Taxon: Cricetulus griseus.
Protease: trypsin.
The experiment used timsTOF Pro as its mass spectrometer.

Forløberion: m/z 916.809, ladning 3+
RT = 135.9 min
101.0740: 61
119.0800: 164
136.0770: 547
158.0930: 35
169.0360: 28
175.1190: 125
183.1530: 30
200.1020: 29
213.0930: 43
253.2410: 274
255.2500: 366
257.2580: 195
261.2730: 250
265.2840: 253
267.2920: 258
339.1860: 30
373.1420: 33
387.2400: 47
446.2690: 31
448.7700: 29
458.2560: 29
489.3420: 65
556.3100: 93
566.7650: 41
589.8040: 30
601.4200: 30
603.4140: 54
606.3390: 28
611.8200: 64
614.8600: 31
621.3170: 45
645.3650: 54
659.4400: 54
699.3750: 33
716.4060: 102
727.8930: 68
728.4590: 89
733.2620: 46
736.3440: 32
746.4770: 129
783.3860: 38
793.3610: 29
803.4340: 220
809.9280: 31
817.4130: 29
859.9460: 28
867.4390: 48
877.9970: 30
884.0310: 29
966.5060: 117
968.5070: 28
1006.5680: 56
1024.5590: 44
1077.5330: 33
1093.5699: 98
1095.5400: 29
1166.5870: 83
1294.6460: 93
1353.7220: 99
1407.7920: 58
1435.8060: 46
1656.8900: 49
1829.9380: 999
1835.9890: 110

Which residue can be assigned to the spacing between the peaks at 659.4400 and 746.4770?
A residue mass of 87.0320, that of serine (S), matches the observed gap of 87.0370.

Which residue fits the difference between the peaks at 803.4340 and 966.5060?
The gap comes to 163.0720. The residue that fits is tyrosine (Y), residue mass 163.0633.

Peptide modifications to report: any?
Yes. Modification entry: a TMTpro tag on the N-terminus.

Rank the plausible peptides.
[TMTpro]-AILGSYDSELTQAEYSAQLTQR
Confidence: very high

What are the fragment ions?
136.0770 -> Imm-Y, 158.0930 -> y1-NH3, 175.1190 -> y1, 489.3420 -> b2, 645.3650 -> y5, 659.4400 -> b4, 699.3750 -> y6-NH3, 716.4060 -> y6, 728.4590 -> b5-H2O, 746.4770 -> b5, 803.4340 -> y7, 966.5060 -> y8, 1006.5680 -> b7-H2O, 1024.5590 -> b7, 1077.5330 -> y9-H2O, 1093.5699 -> b8-H2O, 1095.5400 -> y9, 1166.5870 -> y10, 1294.6460 -> y11, 1353.7220 -> b10

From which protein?
Mitotic spindle assembly checkpoint protein MAD1 (MAD1L1, Q80YF0), residues 413 to 434 (not unique: other genes encoding it, 1).

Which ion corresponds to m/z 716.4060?
The ion at m/z 716.4060 is y6, corresponding to the last 6 residues (AQLTQR), charge 1+.